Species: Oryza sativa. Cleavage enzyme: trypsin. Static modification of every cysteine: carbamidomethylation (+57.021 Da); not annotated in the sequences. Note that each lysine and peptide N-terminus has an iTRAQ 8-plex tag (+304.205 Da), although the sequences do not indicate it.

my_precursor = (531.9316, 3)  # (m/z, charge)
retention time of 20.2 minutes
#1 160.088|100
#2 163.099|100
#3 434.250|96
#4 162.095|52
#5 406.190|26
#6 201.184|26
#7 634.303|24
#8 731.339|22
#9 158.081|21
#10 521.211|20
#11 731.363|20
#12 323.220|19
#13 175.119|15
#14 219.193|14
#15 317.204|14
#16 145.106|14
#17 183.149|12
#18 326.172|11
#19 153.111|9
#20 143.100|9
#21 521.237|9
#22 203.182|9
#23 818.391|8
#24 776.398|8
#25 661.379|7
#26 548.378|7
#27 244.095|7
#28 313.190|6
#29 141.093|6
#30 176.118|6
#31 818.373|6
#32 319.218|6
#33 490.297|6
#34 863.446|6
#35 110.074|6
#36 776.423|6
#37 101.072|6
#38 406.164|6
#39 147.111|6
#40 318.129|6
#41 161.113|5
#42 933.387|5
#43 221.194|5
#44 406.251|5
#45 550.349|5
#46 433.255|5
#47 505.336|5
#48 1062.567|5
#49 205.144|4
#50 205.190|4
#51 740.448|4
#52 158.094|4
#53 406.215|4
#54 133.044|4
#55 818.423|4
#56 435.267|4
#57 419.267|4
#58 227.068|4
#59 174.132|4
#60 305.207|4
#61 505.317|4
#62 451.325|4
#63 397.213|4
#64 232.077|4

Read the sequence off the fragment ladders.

The precursor ion (m/z 531.9316, charge 3+) has a neutral mass of 1592.773 Da.

y ions, from the C-terminus, starting at water plus a proton (19.018):
y1 175.119: +156.101 = R
y3 406.190: +231.071 = maybe A + C(+57.02); order not shown
y4 521.211: +115.021 = D
y5 634.303: +113.092 = L/I
y6 731.339: +97.036 = P
End of the y ladder to MH+: 862.44 = a stretch of undetermined residues

Here is the b series, read from the N-terminus and starting from a proton (1.007):
b1 434.250: +433.243 = E with the terminal +304.21
b3 661.379: +227.129 = maybe A + R, or L/I + N, or Q + V; order not shown
b4 776.398: +115.019 = D
b5 863.446: +87.048 = S

These singly charged ions give only part of the sequence: E{227.129}DSPLD{231.071}R. Mass does not tell L from I, so L stands for either.

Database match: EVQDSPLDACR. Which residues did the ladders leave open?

The gap of 227.129 is VQ, calculated 227.127.
The gap of 231.071 is AC[Carbamidomethyl], calculated 231.068.
The whole peptide comes to 1592.777 Da, against 1592.773 measured.

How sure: 99%
Peak annotations:
  434.250 b1
  406.190 y3
  634.303 y5
  731.339 y6
  521.211 y4
  175.119 y1
  326.172 int(PLD)
  818.391 y7
  776.398 b4
  661.379 b3
  863.446 b5
  101.072 immonium Q
  318.129 y2-17
  505.336 a2
  158.094 y1-17
  133.044 immonium C(cam)